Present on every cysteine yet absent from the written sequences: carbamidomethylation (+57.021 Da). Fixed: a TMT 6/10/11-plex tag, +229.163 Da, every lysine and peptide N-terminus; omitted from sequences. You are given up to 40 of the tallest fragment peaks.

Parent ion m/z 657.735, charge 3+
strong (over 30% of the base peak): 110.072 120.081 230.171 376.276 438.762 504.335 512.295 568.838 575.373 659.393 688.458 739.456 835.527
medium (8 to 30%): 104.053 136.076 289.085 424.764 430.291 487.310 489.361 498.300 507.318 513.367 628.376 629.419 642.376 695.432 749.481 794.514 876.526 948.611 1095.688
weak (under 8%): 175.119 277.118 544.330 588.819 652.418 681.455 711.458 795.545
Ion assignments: immonium H 110.072, immonium F 120.081, whole tag 230.171, y1 376.276, b6^2+ 438.762, y2-17 487.310, y2 504.335, b7^2+ 512.295, b8^2+ 568.838, y3 575.373, b9^2+ 642.376, y4 688.458, a5 711.458, b5 739.456, y5 835.527, y6 948.611, y7 1095.688
Match: GLLPEHFLFLAQK - firm, 99%
PTMs: only the fixed ones
Calculated mass: 1970.1759 Da
Bonds covered: 8 of 12
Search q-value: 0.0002

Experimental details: Organism(s): Rattus norvegicus. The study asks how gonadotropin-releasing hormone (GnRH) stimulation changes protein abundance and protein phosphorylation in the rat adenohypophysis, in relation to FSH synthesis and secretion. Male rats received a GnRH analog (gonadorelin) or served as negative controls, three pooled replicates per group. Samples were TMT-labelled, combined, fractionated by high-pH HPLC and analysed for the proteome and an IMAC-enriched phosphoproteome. Sample details: material: adenohypophysis; multiplexed conditions: negative control and GnRH (gonadorelin) treated. Proteolysis: trypsin. Spectra were recorded on Q Exactive HF using HCD fragmentation.